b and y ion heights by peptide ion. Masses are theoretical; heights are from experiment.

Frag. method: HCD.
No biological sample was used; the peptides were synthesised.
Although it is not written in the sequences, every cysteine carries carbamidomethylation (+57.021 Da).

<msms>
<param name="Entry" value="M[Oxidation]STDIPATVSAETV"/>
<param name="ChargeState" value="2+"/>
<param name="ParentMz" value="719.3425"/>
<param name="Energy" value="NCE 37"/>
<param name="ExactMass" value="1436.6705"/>
<data>
  <ion mz="118.086" ab="22" assignment="y_1"/>
  <ion mz="219.134" ab="67" assignment="y_2"/>
  <ion mz="235.075" ab="42" assignment="b_2"/>
  <ion mz="336.122" ab="9" assignment="b_3"/>
  <ion mz="451.149" ab="100" assignment="b_4"/>
  <ion mz="564.233" ab="54" assignment="b_5"/>
  <ion mz="732.323" ab="14" assignment="b_7"/>
  <ion mz="833.371" ab="19" assignment="b_8"/>
</data>
</msms>

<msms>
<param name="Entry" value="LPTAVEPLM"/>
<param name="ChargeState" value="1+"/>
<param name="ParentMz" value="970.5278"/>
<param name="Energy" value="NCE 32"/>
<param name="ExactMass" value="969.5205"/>
<data>
  <ion mz="150.058" ab="8" assignment="y_1"/>
  <ion mz="211.144" ab="75" assignment="b_2"/>
  <ion mz="263.142" ab="45" assignment="y_2"/>
  <ion mz="312.192" ab="39" assignment="b_3"/>
  <ion mz="360.195" ab="81" assignment="y_3"/>
  <ion mz="383.229" ab="100" assignment="b_4"/>
  <ion mz="482.297" ab="80" assignment="b_5"/>
  <ion mz="489.238" ab="15" assignment="y_4"/>
  <ion mz="611.340" ab="100" assignment="b_6"/>
  <ion mz="708.393" ab="15" assignment="b_7"/>
  <ion mz="821.477" ab="8" assignment="b_8"/>
  <ion mz="857.444" ab="5" assignment="y_8"/>
</data>
</msms>

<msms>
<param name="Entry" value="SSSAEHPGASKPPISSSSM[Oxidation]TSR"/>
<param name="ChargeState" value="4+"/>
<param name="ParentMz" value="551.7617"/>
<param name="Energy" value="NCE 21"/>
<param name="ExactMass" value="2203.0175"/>
<data>
  <ion mz="175.071" ab="22" assignment="b_2"/>
  <ion mz="175.119" ab="1" assignment="y_1"/>
  <ion mz="262.103" ab="1" assignment="b_3"/>
  <ion mz="510.234" ab="1" assignment="y_4"/>
  <ion mz="535.935" ab="8" assignment="y_16+++"/>
  <ion mz="581.621" ab="1" assignment="y_17+++"/>
  <ion mz="583.280" ab="1" assignment="y_11++"/>
  <ion mz="599.242" ab="2" assignment="b_6"/>
  <ion mz="624.635" ab="3" assignment="y_18+++"/>
  <ion mz="648.314" ab="12" assignment="y_19+++"/>
  <ion mz="677.325" ab="100" assignment="y_20+++"/>
  <ion mz="706.336" ab="13" assignment="y_21+++"/>
  <ion mz="726.362" ab="1" assignment="y_14++"/>
  <ion mz="803.399" ab="2" assignment="y_16++"/>
  <ion mz="858.362" ab="1" assignment="y_8"/>
</data>
</msms>

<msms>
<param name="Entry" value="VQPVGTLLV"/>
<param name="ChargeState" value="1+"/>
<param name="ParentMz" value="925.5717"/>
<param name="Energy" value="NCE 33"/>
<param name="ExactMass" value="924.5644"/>
<data>
  <ion mz="228.134" ab="100" assignment="b_2"/>
  <ion mz="231.170" ab="12" assignment="y_2"/>
  <ion mz="325.187" ab="33" assignment="b_3"/>
  <ion mz="344.254" ab="2" assignment="y_3"/>
  <ion mz="424.255" ab="23" assignment="b_4"/>
  <ion mz="481.277" ab="7" assignment="b_5"/>
  <ion mz="502.324" ab="2" assignment="y_5"/>
  <ion mz="582.325" ab="13" assignment="b_6"/>
  <ion mz="601.392" ab="3" assignment="y_6"/>
  <ion mz="695.409" ab="20" assignment="b_7"/>
  <ion mz="698.445" ab="82" assignment="y_7"/>
  <ion mz="808.493" ab="13" assignment="b_8"/>
  <ion mz="826.503" ab="2" assignment="y_8"/>
</data>
</msms>

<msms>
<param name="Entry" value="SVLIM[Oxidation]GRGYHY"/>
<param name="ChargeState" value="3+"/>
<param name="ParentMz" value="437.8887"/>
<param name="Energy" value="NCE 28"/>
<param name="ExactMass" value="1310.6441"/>
<data>
  <ion mz="182.081" ab="16" assignment="y_1"/>
  <ion mz="187.108" ab="23" assignment="b_2"/>
  <ion mz="300.192" ab="2" assignment="b_3"/>
  <ion mz="319.140" ab="6" assignment="y_2"/>
  <ion mz="450.195" ab="13" assignment="y_7++"/>
  <ion mz="506.737" ab="33" assignment="y_8++"/>
  <ion mz="563.279" ab="100" assignment="y_9++"/>
  <ion mz="565.792" ab="1" assignment="b_10++"/>
  <ion mz="612.813" ab="3" assignment="y_10++"/>
  <ion mz="752.347" ab="6" assignment="y_6"/>
  <ion mz="899.383" ab="10" assignment="y_7"/>
</data>
</msms>

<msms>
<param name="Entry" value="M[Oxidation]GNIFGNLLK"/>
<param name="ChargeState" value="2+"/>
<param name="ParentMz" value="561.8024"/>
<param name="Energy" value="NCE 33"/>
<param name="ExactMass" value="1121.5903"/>
<data>
  <ion mz="147.113" ab="36" assignment="y_1"/>
  <ion mz="205.064" ab="77" assignment="b_2"/>
  <ion mz="260.197" ab="26" assignment="y_2"/>
  <ion mz="319.107" ab="49" assignment="b_3"/>
  <ion mz="346.211" ab="3" assignment="y_6++"/>
  <ion mz="373.281" ab="10" assignment="y_3"/>
  <ion mz="402.753" ab="1" assignment="y_7++"/>
  <ion mz="432.191" ab="17" assignment="b_4"/>
  <ion mz="459.774" ab="1" assignment="y_8++"/>
  <ion mz="487.324" ab="7" assignment="y_4"/>
  <ion mz="488.285" ab="1" assignment="y_9++"/>
  <ion mz="544.345" ab="64" assignment="y_5"/>
  <ion mz="579.260" ab="3" assignment="b_5"/>
  <ion mz="636.281" ab="1" assignment="b_6"/>
  <ion mz="691.414" ab="100" assignment="y_6"/>
  <ion mz="804.498" ab="36" assignment="y_7"/>
  <ion mz="918.541" ab="16" assignment="y_8"/>
  <ion mz="975.562" ab="17" assignment="y_9"/>
</data>
</msms>

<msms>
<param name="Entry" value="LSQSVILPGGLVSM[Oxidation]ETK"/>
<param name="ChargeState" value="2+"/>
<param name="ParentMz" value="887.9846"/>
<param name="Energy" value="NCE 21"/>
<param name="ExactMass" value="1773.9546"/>
<data>
  <ion mz="147.113" ab="1" assignment="y_1"/>
  <ion mz="201.123" ab="1" assignment="b_2"/>
  <ion mz="248.160" ab="1" assignment="y_2"/>
  <ion mz="329.182" ab="3" assignment="b_3"/>
  <ion mz="416.214" ab="3" assignment="b_4"/>
  <ion mz="515.282" ab="19" assignment="b_5"/>
  <ion mz="517.763" ab="1" assignment="y_10++"/>
  <ion mz="524.238" ab="1" assignment="y_4"/>
  <ion mz="611.271" ab="4" assignment="y_5"/>
  <ion mz="628.366" ab="26" assignment="b_6"/>
  <ion mz="710.339" ab="1" assignment="y_6"/>
  <ion mz="741.451" ab="28" assignment="b_7"/>
  <ion mz="787.927" ab="4" assignment="y_15++"/>
  <ion mz="823.423" ab="1" assignment="y_7"/>
  <ion mz="831.443" ab="1" assignment="y_16++"/>
  <ion mz="838.503" ab="1" assignment="b_8"/>
  <ion mz="880.444" ab="2" assignment="y_8"/>
  <ion mz="895.525" ab="1" assignment="b_9"/>
  <ion mz="937.466" ab="3" assignment="y_9"/>
  <ion mz="1034.519" ab="100" assignment="y_10"/>
  <ion mz="1065.630" ab="1" assignment="b_11"/>
  <ion mz="1147.603" ab="33" assignment="y_11"/>
  <ion mz="1164.699" ab="2" assignment="b_12"/>
  <ion mz="1260.687" ab="34" assignment="y_12"/>
  <ion mz="1359.755" ab="3" assignment="y_13"/>
  <ion mz="1446.787" ab="4" assignment="y_14"/>
</data>
</msms>

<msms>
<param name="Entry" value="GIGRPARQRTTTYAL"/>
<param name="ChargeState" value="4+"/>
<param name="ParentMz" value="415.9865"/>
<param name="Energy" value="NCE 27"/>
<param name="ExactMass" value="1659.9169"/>
<data>
  <ion mz="132.102" ab="24" assignment="y_1"/>
  <ion mz="171.113" ab="2" assignment="b_2"/>
  <ion mz="203.139" ab="3" assignment="y_2"/>
  <ion mz="228.134" ab="2" assignment="b_3"/>
  <ion mz="432.581" ab="14" assignment="b_12+++"/>
  <ion mz="478.604" ab="2" assignment="y_12+++"/>
  <ion mz="486.936" ab="58" assignment="b_13+++"/>
  <ion mz="497.611" ab="52" assignment="y_13+++"/>
  <ion mz="510.615" ab="100" assignment="b_14+++"/>
  <ion mz="535.306" ab="1" assignment="y_14+++"/>
  <ion mz="639.352" ab="4" assignment="y_11++"/>
  <ion mz="648.368" ab="2" assignment="b_12++"/>
  <ion mz="729.900" ab="12" assignment="b_13++"/>
</data>
</msms>

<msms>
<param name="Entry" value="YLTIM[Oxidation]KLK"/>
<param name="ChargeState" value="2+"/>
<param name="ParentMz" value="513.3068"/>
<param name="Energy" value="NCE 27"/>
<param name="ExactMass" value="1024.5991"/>
<data>
  <ion mz="147.113" ab="8" assignment="y_1"/>
  <ion mz="260.197" ab="3" assignment="y_2"/>
  <ion mz="277.155" ab="37" assignment="b_2"/>
  <ion mz="324.709" ab="1" assignment="y_5++"/>
  <ion mz="375.233" ab="19" assignment="y_6++"/>
  <ion mz="378.202" ab="7" assignment="b_3"/>
  <ion mz="388.292" ab="3" assignment="y_3"/>
  <ion mz="431.775" ab="17" assignment="y_7++"/>
  <ion mz="491.286" ab="2" assignment="b_4"/>
  <ion mz="535.327" ab="12" assignment="y_4"/>
  <ion mz="638.322" ab="1" assignment="b_5"/>
  <ion mz="648.411" ab="15" assignment="y_5"/>
  <ion mz="749.459" ab="100" assignment="y_6"/>
  <ion mz="766.417" ab="2" assignment="b_6"/>
  <ion mz="862.543" ab="10" assignment="y_7"/>
  <ion mz="879.501" ab="5" assignment="b_7"/>
</data>
</msms>

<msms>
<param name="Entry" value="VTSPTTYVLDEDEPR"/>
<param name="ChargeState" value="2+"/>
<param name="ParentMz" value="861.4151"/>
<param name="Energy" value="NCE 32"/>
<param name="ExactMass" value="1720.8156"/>
<data>
  <ion mz="175.119" ab="12" assignment="y_1"/>
  <ion mz="201.123" ab="13" assignment="b_2"/>
  <ion mz="272.172" ab="47" assignment="y_2"/>
  <ion mz="401.214" ab="38" assignment="y_3"/>
  <ion mz="516.241" ab="14" assignment="y_4"/>
  <ion mz="645.284" ab="29" assignment="y_5"/>
  <ion mz="717.841" ab="28" assignment="y_12++"/>
  <ion mz="760.311" ab="55" assignment="y_6"/>
  <ion mz="873.395" ab="100" assignment="y_7"/>
  <ion mz="972.463" ab="82" assignment="y_8"/>
  <ion mz="1135.527" ab="63" assignment="y_9"/>
  <ion mz="1236.574" ab="57" assignment="y_10"/>
  <ion mz="1434.675" ab="39" assignment="y_12"/>
  <ion mz="1521.707" ab="21" assignment="y_13"/>
</data>
</msms>

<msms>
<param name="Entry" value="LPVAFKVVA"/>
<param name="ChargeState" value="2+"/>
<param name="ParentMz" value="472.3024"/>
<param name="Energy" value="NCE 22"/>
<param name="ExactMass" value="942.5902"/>
<data>
  <ion mz="189.123" ab="7" assignment="y_2"/>
  <ion mz="211.144" ab="16" assignment="b_2"/>
  <ion mz="288.192" ab="1" assignment="y_3"/>
  <ion mz="310.213" ab="7" assignment="b_3"/>
  <ion mz="367.234" ab="4" assignment="y_7++"/>
  <ion mz="378.244" ab="2" assignment="b_7++"/>
  <ion mz="381.250" ab="3" assignment="b_4"/>
  <ion mz="415.760" ab="100" assignment="y_8++"/>
  <ion mz="427.779" ab="13" assignment="b_8++"/>
  <ion mz="528.318" ab="2" assignment="b_5"/>
  <ion mz="563.355" ab="8" assignment="y_5"/>
  <ion mz="634.392" ab="19" assignment="y_6"/>
  <ion mz="656.413" ab="1" assignment="b_6"/>
  <ion mz="733.461" ab="24" assignment="y_7"/>
  <ion mz="755.481" ab="9" assignment="b_7"/>
  <ion mz="830.513" ab="7" assignment="y_8"/>
  <ion mz="854.550" ab="3" assignment="b_8"/>
</data>
</msms>

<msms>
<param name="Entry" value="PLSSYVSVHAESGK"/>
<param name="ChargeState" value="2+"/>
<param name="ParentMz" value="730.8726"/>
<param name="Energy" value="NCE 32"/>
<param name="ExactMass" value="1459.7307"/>
<data>
  <ion mz="147.113" ab="9" assignment="y_1"/>
  <ion mz="204.134" ab="10" assignment="y_2"/>
  <ion mz="211.144" ab="56" assignment="b_2"/>
  <ion mz="291.166" ab="22" assignment="y_3"/>
  <ion mz="298.176" ab="36" assignment="b_3"/>
  <ion mz="385.208" ab="12" assignment="b_4"/>
  <ion mz="420.209" ab="12" assignment="y_4"/>
  <ion mz="491.246" ab="25" assignment="y_5"/>
  <ion mz="538.772" ab="4" assignment="y_10++"/>
  <ion mz="548.271" ab="7" assignment="b_5"/>
  <ion mz="582.288" ab="4" assignment="y_11++"/>
  <ion mz="625.804" ab="23" assignment="y_12++"/>
  <ion mz="628.305" ab="65" assignment="y_6"/>
  <ion mz="629.309" ab="10" assignment="b_12++"/>
  <ion mz="647.340" ab="8" assignment="b_6"/>
  <ion mz="682.346" ab="7" assignment="y_13++"/>
  <ion mz="727.373" ab="13" assignment="y_7"/>
  <ion mz="814.405" ab="67" assignment="y_8"/>
  <ion mz="913.474" ab="64" assignment="y_9"/>
  <ion mz="970.499" ab="2" assignment="b_9"/>
  <ion mz="1076.537" ab="28" assignment="y_10"/>
  <ion mz="1163.569" ab="33" assignment="y_11"/>
  <ion mz="1170.579" ab="3" assignment="b_11"/>
  <ion mz="1250.601" ab="100" assignment="y_12"/>
  <ion mz="1363.685" ab="19" assignment="y_13"/>
</data>
</msms>

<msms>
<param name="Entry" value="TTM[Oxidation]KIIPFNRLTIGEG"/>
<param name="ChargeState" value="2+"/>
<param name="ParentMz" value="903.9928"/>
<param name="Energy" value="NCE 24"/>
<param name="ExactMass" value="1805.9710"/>
<data>
  <ion mz="350.138" ab="6" assignment="b_3"/>
  <ion mz="478.233" ab="15" assignment="b_4"/>
  <ion mz="591.317" ab="33" assignment="b_5"/>
  <ion mz="704.401" ab="50" assignment="b_6"/>
  <ion mz="716.903" ab="9" assignment="b_12++"/>
  <ion mz="773.445" ab="18" assignment="b_13++"/>
  <ion mz="801.955" ab="7" assignment="b_14++"/>
  <ion mz="802.945" ab="14" assignment="y_14++"/>
  <ion mz="866.477" ab="23" assignment="b_15++"/>
  <ion mz="1103.584" ab="100" assignment="y_10"/>
  <ion mz="1216.668" ab="45" assignment="y_11"/>
  <ion mz="1329.753" ab="15" assignment="y_12"/>
</data>
</msms>